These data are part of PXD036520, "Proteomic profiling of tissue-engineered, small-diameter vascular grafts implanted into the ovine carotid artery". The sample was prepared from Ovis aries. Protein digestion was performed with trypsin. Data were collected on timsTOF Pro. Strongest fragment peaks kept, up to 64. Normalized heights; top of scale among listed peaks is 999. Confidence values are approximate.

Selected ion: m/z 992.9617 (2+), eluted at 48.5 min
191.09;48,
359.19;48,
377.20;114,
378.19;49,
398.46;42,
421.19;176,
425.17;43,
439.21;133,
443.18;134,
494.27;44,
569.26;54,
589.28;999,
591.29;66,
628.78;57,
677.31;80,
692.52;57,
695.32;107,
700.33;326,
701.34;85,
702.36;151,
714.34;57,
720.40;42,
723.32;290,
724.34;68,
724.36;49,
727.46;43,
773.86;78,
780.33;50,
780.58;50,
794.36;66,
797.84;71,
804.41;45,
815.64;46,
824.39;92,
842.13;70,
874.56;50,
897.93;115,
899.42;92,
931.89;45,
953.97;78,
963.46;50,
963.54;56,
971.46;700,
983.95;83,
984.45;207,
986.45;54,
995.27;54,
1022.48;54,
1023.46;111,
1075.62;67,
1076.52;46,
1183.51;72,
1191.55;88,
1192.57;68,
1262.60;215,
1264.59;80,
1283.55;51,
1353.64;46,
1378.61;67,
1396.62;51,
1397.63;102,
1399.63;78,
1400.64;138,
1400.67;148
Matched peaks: y(3) +TEK (377.20) | y(5) +PD (589.28) | y(6) +L (702.36) | y(8) +C(cam)T (963.46) | y(9) +I (1076.52) | y(10) +D (1191.55) | y(11) +A (1262.60) | y(12) +H (1399.63) | y(12)²⁺ (700.33) | y(13)²⁺ +F (773.86) | y(14)²⁺ +T (824.39) | y(15)²⁺ +F (897.93) | b(3) +(carb)-FFT (439.21) | b(5) +FH (723.32) | b(6) +A (794.36) | b(8) +DI (1022.48) | b(10) +C(cam)T (1283.55) | b(11) +L (1396.62) | y(3)-H2O (359.19) | b(3)-H2O (421.19) | b(11)-H2O (1378.61) | a(5) (695.32) | prec-H2O²⁺ (983.95) | prec-NH3²⁺ (984.45) | internal PDTE (443.18)
Ranked matches:
1. (carb)-FFTFHADIC(cam)TLPDTEK | moderate
Observed mass: 1983.909 Da